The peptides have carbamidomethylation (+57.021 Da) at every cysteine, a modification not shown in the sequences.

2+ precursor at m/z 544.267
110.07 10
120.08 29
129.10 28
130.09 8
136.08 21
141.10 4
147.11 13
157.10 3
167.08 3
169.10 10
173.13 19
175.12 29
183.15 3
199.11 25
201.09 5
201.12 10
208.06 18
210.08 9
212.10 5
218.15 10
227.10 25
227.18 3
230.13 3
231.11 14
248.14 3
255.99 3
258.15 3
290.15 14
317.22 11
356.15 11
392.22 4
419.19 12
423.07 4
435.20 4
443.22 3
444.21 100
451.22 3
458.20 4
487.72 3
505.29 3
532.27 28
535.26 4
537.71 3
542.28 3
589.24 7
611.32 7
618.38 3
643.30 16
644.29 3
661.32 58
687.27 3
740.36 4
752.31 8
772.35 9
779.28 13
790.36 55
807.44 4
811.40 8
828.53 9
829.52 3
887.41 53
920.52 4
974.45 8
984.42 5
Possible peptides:
1. LSPEELEDR - 0.99
Mods: none
Formula: C45H74N12O19
Monoisotopic mass: 1086.5193 Da
Bonds covered: 8 of 8
Protein: Chromodomain-helicase-DNA-binding protein 1-like (CHD1L, Q86WJ1)
Precursor neutral mass: 1086.519 Da
Order not fixed by the main ion series: none
Annotation:
| m/z | ion |
|---|---|
| 444.21 | y7^2 |
| 661.32 | y5 |
| 790.36 | y6 |
| 887.41 | y7 |
| 175.12 | y1 |
| 532.27 | y4 |
| 227.10 | int. PE |
| 199.11 | int. PE-CO |
| 173.13 | a2 |
| 643.30 | y5-H2O |
| 290.15 | y2 |
| 419.19 | y3 |
| 356.15 | int. PEE |
| 201.12 | b2 |
| 772.35 | y6-H2O |
| 974.45 | y8 |
| 535.26 | precursor-H2O^2 |
| 435.20 | y7-H2O^2 |
| 644.29 | y5-NH3 |
| 487.72 | y8^2 |

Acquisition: Source species: Homo sapiens. Note that fragmentation was by HCD.